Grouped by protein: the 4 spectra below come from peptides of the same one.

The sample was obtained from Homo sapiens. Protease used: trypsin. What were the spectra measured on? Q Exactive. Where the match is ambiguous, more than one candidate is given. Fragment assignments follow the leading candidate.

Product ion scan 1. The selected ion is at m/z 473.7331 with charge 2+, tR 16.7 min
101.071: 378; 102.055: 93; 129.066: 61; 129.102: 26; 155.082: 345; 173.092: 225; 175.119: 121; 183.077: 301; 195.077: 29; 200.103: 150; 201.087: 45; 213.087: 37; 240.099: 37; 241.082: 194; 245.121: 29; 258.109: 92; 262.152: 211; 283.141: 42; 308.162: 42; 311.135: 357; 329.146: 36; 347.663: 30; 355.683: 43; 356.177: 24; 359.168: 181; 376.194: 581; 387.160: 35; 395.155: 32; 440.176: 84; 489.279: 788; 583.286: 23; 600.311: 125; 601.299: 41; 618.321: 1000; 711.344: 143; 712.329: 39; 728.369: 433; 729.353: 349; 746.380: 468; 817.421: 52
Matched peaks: 175.119 is y1 +R, 262.152 is y2 +S, 376.194 is y3 +N, 489.279 is y4 +L, 618.321 is y5 +E, 746.380 is y6 +Q, 817.421 is y7 +A, 201.087 is b2 +EA, 329.146 is b3 +Q, 359.168 is y3-NH3, 600.311 is y5-H2O, 601.299 is y5-NH3, 728.369 is y6-H2O, 729.353 is y6-NH3, 183.077 is b2-H2O, 311.135 is b3-H2O, 440.176 is b4-H2O, 102.055 is a1, 173.092 is a2, 200.103 is int(AQ), 240.099 is int(QE-H2O), 258.109 is int(QE), 101.071 is imm Q
Best hit: EAQELNSR 0.99

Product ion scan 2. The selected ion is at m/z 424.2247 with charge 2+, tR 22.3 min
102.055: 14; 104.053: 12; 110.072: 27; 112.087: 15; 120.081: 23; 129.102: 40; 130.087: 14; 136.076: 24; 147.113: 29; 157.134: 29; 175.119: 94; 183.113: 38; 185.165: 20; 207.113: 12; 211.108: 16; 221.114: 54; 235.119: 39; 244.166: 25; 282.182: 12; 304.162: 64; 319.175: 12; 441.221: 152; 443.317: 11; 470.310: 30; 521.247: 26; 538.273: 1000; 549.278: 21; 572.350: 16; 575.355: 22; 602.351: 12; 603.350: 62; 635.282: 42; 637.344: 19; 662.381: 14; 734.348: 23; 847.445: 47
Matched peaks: 175.119 is y1 +R, 304.162 is y2 +E, 441.221 is y3 +H, 538.273 is y4 +P, 637.344 is y5 +V, 319.175 is y5^2, 211.108 is b2 +[Gln->pyro-Glu]-QV, 521.247 is y4-NH3, 183.113 is a2, 282.182 is a3, 847.445 is prec, 235.119 is int(PH), 102.055 is imm E, 110.072 is imm H, 112.087 is imm R-NH3
Best hit: [Gln->pyro-Glu]-QVVPHER 0.99

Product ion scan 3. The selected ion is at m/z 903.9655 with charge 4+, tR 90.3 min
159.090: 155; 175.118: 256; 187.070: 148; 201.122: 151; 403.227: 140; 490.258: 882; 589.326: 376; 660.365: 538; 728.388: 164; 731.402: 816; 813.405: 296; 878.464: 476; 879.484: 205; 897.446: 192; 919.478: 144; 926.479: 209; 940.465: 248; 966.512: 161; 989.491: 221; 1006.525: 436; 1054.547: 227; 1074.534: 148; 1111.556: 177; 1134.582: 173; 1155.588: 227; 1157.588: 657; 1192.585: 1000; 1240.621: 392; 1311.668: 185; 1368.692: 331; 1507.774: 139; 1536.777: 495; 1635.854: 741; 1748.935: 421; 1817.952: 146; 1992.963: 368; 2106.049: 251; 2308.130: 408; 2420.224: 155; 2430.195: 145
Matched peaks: 175.118 is y1 +R, 403.227 is y3 +LD, 490.258 is y4 +S, 589.326 is y5 +V, 660.365 is y6 +A, 731.402 is y7 +A, 878.464 is y8 +F, 1006.525 is y9 +Q, 1192.585 is y11 +GE, 989.491 is y18^2, 1074.534 is y20^2 +AV, 1240.621 is b10, 1311.668 is b11 +A, 1368.692 is b12 +G, 1536.777 is b14 +PA, 1635.854 is b15 +V, 1748.935 is b16 +L, 2308.130 is b21, 1817.952 is b17-H2O, 966.512 is b18-NH3^2, 187.070 is int(GE), 201.122 is int(LS), 159.090 is imm W
Best hit: KVHWVYQLGEAGPAVLSIDEDIGEQFAAVSLDR 0.99

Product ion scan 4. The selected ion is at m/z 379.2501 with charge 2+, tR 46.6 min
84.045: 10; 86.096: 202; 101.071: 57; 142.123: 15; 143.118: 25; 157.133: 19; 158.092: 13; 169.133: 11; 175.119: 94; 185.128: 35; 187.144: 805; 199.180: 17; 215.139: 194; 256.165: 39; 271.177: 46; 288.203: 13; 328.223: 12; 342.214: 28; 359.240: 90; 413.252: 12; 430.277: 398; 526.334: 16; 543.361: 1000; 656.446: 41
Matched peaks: 175.119 is y1 +R, 288.203 is y2 +I, 359.240 is y3 +A, 430.277 is y4 +A, 543.361 is y5 +L, 656.446 is y6 +L, 215.139 is b2 +TL, 328.223 is b3 +L, 158.092 is y1-NH3, 271.177 is y2-NH3, 342.214 is y3-NH3, 413.252 is y4-NH3, 526.334 is y5-NH3, 187.144 is a2, 157.133 is int(LA-CO), 185.128 is int(LA), 256.165 is int(LAA), 86.096 is imm L/I
Best hit: TLLAAIR 0.99

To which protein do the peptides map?
Laminin subunit alpha-5 (LAMA5, O15230).